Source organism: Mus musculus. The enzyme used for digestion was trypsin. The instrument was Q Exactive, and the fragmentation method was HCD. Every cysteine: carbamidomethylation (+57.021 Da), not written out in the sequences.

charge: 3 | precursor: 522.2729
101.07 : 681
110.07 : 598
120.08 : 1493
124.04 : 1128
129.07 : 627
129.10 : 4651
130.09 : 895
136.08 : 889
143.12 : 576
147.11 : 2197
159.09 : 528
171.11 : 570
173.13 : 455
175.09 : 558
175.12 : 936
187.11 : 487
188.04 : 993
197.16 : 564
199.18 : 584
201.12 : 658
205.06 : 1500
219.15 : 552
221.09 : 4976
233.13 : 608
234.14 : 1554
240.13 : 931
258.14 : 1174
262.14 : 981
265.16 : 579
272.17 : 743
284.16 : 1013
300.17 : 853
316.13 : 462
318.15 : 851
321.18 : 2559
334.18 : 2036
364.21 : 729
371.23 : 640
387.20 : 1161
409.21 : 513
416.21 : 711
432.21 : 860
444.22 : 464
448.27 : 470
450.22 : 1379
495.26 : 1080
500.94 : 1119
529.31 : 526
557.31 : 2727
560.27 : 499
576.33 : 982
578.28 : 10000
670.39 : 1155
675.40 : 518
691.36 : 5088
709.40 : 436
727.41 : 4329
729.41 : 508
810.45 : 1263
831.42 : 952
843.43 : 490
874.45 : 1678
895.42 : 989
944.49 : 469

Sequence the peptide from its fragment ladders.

Precursor m/z 522.2729 at 3+ works out to 1563.797 Da neutral mass.

y-ion series, C-terminus onward, starting at 19.018 (water plus a proton):
y1 147.11: +128.09 = K
y2 234.14: +87.03 = S
y3 321.18: +87.04 = S
y4 450.22: +129.04 = E
y ion 578.28: +128.06 = tentatively Q, or A + G, order unknown
y ion 691.36: +113.08 = L/I
y ion 895.42: +204.06 = tentatively G + M(+15.99), order unknown
Mass difference, last y ion to MH+: 669.38 = a gap that this step does not resolve

b ladder, read from the N-terminal end, beginning with a proton (1.007):
b2 258.14: +257.13 = tentatively A + W, or E + K, or R + T, order unknown
b3 444.22: +186.08 = W
b4 557.31: +113.09 = L/I
b5 670.39: +113.08 = L/I
b6 727.41: +57.02 = G
b7 874.45: +147.04 = M(+15.99)

Reading, N- to C-terminus: (257.13 Da)WLLGM[+15.9949]L(128.06 Da)ESSK (unresolved stretches are given as masses). Mass does not tell L from I, so L stands for either.

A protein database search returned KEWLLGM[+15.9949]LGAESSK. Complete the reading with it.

257.13 Da is KE, whose residues add up to 257.138.
128.06 Da is GA, whose residues add up to 128.059.
Total: 1563.797 Da calculated, 1563.797 Da from the precursor.

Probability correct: 0.99
Assigned peaks: int. GA-CO (101.07), int. GA (129.07), y_1-H2O (129.10), y_1-NH3 (130.09), int. LG-CO (143.12), y_1 (147.11), immonium W (159.09), int. LG (171.11), int. GM[+15.9949] (205.06), y_2 (234.14), b_2-H2O (240.13), b_2 (258.14), int. WL-CO (272.17), int. WL (300.17), int. EW (316.13), int. LGM[+15.9949] (318.15), y_3 (321.18), b_6^2 (364.21), y_4-H2O (432.21), b_3 (444.22), y_4 (450.22), p-CH4SO^3 (500.94), a_4 (529.31), b_4 (557.31), y_6-H2O (560.27), y_6 (578.28), b_5 (670.39), y_7 (691.36), b_6-H2O (709.40), b_6 (727.41), b_7-CH4SO (810.45), y_9-CH4SO (831.42), b_7 (874.45), y_9 (895.42)